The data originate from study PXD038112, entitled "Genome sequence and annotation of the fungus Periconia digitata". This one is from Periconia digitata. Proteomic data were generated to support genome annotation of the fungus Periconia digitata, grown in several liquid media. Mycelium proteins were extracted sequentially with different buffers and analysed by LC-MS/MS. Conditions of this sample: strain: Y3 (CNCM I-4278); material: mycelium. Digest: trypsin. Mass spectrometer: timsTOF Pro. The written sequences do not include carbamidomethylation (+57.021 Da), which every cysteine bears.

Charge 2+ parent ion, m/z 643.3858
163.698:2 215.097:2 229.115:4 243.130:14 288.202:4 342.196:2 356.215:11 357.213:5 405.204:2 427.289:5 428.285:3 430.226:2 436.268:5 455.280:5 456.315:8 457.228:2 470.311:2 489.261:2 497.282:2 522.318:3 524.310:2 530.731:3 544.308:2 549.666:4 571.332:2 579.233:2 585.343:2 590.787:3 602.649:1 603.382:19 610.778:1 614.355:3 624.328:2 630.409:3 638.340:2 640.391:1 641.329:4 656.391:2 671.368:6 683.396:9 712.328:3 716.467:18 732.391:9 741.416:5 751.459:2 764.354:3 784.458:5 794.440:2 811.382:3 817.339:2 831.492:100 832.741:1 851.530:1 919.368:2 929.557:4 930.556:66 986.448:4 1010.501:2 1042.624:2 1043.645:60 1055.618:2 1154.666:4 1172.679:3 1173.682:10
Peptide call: LEIVDIFPVLK
Confidence: 99%
Not ruled out: none found
Modified residues: none
Theoretical neutral mass: 1284.7693 Da
Precursor mass error: -9.5 ppm
Matched intensity: 70%
Cleavages seen: 7 of 10
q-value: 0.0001
Source protein: Uncharacterized protein (PDIGIT_LOCUS3955, A0A9W4U6Z8)
Protein positions: 349-359
Taxon: Periconia digitata
Precursor neutral mass: 1284.757 Da
Order not fixed by the main ion series: P8-K11
Marked peaks: 229.115 internal-DI | 243.130 b2 | 356.215 b3 | 427.289 a4 | 455.280 b4 | 456.315 y4 | 457.228 internal-EIVD | 522.318 y9^2 | 603.382 y5 | 683.396 b6 | 716.467 y6 | 831.492 y7 | 930.556 y8 | 1043.645 y9 | 1154.666 y10-H2O | 1172.679 y10